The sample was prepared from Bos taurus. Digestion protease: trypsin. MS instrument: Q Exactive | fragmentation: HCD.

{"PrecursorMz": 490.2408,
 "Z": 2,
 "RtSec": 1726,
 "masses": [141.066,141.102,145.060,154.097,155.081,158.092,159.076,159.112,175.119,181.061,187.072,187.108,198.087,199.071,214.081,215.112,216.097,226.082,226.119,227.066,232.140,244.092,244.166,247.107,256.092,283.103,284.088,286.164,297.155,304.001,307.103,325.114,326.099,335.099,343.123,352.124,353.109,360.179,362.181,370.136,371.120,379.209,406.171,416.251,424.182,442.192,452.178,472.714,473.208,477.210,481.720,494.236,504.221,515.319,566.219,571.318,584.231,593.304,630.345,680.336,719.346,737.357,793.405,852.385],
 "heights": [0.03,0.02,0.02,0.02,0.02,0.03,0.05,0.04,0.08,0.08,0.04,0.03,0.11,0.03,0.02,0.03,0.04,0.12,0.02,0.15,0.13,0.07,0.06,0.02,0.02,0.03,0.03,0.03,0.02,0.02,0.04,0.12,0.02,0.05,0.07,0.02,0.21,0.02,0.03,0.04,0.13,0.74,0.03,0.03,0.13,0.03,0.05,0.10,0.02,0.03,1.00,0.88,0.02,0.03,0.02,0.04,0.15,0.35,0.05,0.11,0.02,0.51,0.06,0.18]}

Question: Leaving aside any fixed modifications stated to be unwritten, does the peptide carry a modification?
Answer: Modifications to report: none.

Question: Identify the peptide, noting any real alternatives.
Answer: GEYDVTAPK
Probability: 99%

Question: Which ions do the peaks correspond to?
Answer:
- 159.076: a2
- 187.072: b2
- 244.166: y2
- 416.251: y4
- 515.319: y5
- 630.345: y6
- 793.405: y7
Probable second peptide in the scan: QDGSVDFGR [z=2] - y1 175.119, y2 232.140, b2 244.092, y3 379.209, y4 494.236, y5 593.304, y6 680.336, y7 737.357, y8 852.385